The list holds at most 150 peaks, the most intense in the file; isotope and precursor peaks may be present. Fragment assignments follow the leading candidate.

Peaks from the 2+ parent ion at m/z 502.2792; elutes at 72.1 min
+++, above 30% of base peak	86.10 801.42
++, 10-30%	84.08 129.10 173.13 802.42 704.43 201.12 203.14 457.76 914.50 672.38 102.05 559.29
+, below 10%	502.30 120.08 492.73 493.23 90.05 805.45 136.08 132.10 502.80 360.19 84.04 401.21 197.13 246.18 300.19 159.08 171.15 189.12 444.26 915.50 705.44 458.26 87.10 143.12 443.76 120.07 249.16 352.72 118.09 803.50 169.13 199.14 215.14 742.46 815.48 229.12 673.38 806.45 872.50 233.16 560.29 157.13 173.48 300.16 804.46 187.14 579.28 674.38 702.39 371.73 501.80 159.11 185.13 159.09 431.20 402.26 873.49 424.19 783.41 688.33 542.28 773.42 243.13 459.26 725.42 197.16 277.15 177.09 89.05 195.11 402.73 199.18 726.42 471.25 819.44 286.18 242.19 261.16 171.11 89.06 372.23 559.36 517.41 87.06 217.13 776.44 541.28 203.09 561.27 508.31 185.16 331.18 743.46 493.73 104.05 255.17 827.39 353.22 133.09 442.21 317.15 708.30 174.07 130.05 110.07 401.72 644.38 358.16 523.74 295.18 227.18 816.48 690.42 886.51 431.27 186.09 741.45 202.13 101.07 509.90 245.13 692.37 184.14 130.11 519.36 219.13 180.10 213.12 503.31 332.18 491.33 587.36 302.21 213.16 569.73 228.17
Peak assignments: 86.10 [imm L/I], 801.42 [b7], 84.08 [imm K-NH3], 802.42 [b7 13C], 201.12 [internal LD-CO], 203.14 [y2], 457.76 [b8++], 914.50 [b8], 672.38 [b6], 102.05 [imm E], 559.29 [b5], 90.05 [y1], 84.04 [imm E-H2O], 401.21 [b7++], 444.26 [b4], 915.50 [b8 13C], 458.26 [b8++ 13C], 87.10 [imm L/I 13C], 215.14 [internal IE-CO], 229.12 [internal LD], 673.38 [b6 13C], 560.29 [b5 13C], 300.16 [internal ALD], 674.38 [b6 13C2], 185.13 [y2-H2O], 431.20 [internal MALD], 783.41 [b7-H2O], 542.28 [y5-H2O], 773.42 [a7], 243.13 [internal IE], 471.25 [internal LDIE], 541.28 [b5-H2O], 203.09 [internal MA], 331.18 [b3], 104.05 [imm M], 401.72 [b7++ 13C], 644.38 [a6], 358.16 [internal DIE], 202.13 [internal LD-CO 13C]
Matches:
  KMALDIEIA, 98%
Error: +1.9 ppm
Share of listed intensity explained: 52%
Bond coverage: 6 of 8
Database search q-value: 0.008

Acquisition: Source organism: Homo sapiens. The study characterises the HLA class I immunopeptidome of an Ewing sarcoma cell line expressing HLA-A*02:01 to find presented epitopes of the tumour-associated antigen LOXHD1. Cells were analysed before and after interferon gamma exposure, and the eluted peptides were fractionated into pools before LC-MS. The experiment did not involve protease digestion of the sample. The spectra come from Orbitrap Fusion, and fragmentation was by HCD.